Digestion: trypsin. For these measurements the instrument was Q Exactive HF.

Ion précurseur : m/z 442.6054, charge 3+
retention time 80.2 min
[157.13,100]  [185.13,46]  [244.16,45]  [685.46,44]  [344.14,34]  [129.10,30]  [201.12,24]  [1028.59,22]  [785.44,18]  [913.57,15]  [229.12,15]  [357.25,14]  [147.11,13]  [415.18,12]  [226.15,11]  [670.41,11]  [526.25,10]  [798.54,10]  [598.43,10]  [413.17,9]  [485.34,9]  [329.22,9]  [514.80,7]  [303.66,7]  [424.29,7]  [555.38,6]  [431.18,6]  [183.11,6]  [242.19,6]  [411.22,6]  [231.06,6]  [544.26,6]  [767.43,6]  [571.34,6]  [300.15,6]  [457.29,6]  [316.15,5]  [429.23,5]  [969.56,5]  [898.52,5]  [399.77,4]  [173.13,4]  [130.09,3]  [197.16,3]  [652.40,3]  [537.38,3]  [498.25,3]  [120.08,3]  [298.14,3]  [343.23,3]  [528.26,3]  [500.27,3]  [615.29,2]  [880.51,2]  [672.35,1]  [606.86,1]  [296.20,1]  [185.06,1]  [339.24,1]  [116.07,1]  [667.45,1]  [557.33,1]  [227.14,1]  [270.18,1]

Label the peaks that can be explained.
{"y1 +K": 147.11, "y2 +P": 244.16, "y3 +L": 357.25, "y4 +K": 485.34, "y5 +L": 598.43, "y6 +S": 685.46, "y6²⁺": 343.23, "y7 +I": 798.54, "y7²⁺": 399.77, "y8 +D": 913.57, "y8²⁺": 457.29, "y9 +D": 1028.59, "y9²⁺": 514.80, "y10²⁺ +L": 571.34, "y11²⁺ +A": 606.86, "b2 +LA": 185.13, "b5 +LDD": 528.26, "b9": 969.56, "y1-H2O": 129.10, "y1-NH3": 130.09, "y2-H2O": 226.15, "y2-NH3": 227.14, "y3-H2O": 339.24, "y6-H2O": 667.45, "a2": 157.13, "a5": 500.27, "internal-IS-CO": 173.13, "internal-IS-H2O": 183.11, "internal-IS": 201.12, "internal-LD": 229.12, "internal-DD": 231.06, "internal-LK": 242.19, "internal-DIS-H2O": 298.14, "internal-ALD": 300.15, "internal-DIS": 316.15, "internal-SLK": 329.22, "internal-LDD": 344.14, "internal-ALDD": 415.18, "internal-DISL": 429.23, "internal-DDIS": 431.18}

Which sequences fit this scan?
#1 LALDDISLKLPK | 99%